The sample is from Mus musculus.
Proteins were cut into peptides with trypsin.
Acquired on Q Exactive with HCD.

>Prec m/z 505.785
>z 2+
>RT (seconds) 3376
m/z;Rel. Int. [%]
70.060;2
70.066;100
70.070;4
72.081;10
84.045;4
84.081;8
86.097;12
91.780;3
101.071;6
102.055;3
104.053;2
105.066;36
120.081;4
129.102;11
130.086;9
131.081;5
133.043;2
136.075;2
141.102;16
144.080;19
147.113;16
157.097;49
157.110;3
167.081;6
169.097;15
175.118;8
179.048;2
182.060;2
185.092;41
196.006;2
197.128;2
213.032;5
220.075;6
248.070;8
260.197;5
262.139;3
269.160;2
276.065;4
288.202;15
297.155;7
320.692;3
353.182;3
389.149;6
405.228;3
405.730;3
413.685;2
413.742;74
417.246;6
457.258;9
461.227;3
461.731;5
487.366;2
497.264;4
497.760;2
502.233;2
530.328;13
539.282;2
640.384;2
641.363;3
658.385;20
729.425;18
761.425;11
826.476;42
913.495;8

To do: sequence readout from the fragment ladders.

From precursor m/z 505.785 and charge 2+, the neutral mass comes to 1009.555 Da.

y series, read from the C-terminus, beginning at water plus a proton (19.018):
y1 175.118: +156.100 = R
y2 288.202: +113.084 = L/I
y3 417.246: +129.044 = E
y4 530.328: +113.082 = L/I
y5 658.385: +128.057 = Q
y6 729.425: +71.040 = A
y7 826.476: +97.051 = P
Mass difference, last y ion to MH+: 184.09 = a mass that would fit P + S

Beginning at a proton (1.007), read the b ions from the N-terminus:
b2 185.092: +184.085 = a mass that would fit P + S
b4 353.182: +168.090 = a mass that would fit A + P

Result: <184.085>PAQLELR, incomplete where a mass is shown. L stands for leucine or isoleucine, which have the same mass.

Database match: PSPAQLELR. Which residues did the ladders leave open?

The gap of 184.085 is PS, calculated 184.085.
Whole peptide: calculated 1009.556 Da, measured 1009.555.

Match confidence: confident, 99%
Ion assignments: {"imm. P": 70.066, "imm. E-H2O": 84.045, "imm. L/I": 86.097, "imm. Q": 101.071, "imm. E": 102.055, "internal PA-CO": 141.102, "a2": 157.097, "y1-H2O": 157.110, "b2-H2O": 167.081, "internal PA": 169.097, "y1": 175.118, "b2": 185.092, "y2": 288.202, "internal PAQ": 297.155, "y5-H2O++": 320.692, "b4": 353.182, "y7-NH3++": 405.228, "y7-NH3++ 13C": 405.730, "y7++": 413.742, "y3": 417.246, "y8++": 457.258, "y4": 530.328, "internal PAQLE": 539.282, "y5-NH3": 641.363, "y5": 658.385, "y6": 729.425, "y7": 826.476}